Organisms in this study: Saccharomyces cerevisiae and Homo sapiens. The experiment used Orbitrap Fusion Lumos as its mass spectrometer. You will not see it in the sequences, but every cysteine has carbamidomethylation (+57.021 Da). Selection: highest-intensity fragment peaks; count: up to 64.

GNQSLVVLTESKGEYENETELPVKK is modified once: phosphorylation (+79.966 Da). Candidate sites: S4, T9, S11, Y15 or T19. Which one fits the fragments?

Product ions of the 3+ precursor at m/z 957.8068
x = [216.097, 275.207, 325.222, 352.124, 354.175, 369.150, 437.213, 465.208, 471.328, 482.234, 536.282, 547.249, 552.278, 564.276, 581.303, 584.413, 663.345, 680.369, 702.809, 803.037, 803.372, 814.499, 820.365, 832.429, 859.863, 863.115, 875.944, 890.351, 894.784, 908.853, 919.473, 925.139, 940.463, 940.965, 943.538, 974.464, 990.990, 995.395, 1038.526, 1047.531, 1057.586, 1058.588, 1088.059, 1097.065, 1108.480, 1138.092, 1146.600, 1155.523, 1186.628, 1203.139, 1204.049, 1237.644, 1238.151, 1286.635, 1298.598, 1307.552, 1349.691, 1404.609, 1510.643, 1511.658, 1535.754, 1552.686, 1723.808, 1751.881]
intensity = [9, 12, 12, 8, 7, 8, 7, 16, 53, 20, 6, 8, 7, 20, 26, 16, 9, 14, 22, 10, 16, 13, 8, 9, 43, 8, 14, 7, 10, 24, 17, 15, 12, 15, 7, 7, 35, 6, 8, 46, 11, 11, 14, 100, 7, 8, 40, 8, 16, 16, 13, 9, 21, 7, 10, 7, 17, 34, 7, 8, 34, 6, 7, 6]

Site assignment: S4 (GNQS[+79.9663]LVVLTESKGEYENETELPVKK). The site that agrees with y18++ at 1047.531, y19++ at 1097.065 and y20++ at 1146.600 is S4 and not T9. What is seen for y18++ at 1047.531, y19++ at 1097.065 and y20++ at 1146.600 fits S4 and does not fit S11. The signal assigned to y18++ at 1047.531, y19++ at 1097.065 and y20++ at 1146.600 is compatible with S4 and not with Y15.

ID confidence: 99%
Matched peaks: 1097.065 y19++, 471.328 y4, 1047.531 y18++, 1146.600 y20++, 990.990 y17++, 1535.754 y13, 581.303 b6-H3PO4, 1238.151 y22-H3PO4++ 13C, 482.234 b5-H3PO4, 1349.691 y11, 584.413 y5, 1186.628 y10, 1203.139 y21++, 940.965 y16++ 13C, 925.139 prec-H3PO4+++, 1088.059 y19-H2O++, 875.944 y15++, 680.369 b7-H3PO4, 814.499 y7, 325.222 internal PVK, 940.463 y16++, 275.207 y2, 1058.588 y9 13C, 1057.586 y9, 1237.644 y22-H3PO4++, 832.429 y14++, 1038.526 y18-H2O++, 369.150 b4-H3PO4, 1138.092 y20-NH3++, 1286.635 y22++, 943.538 y8, 974.464 b9-H2O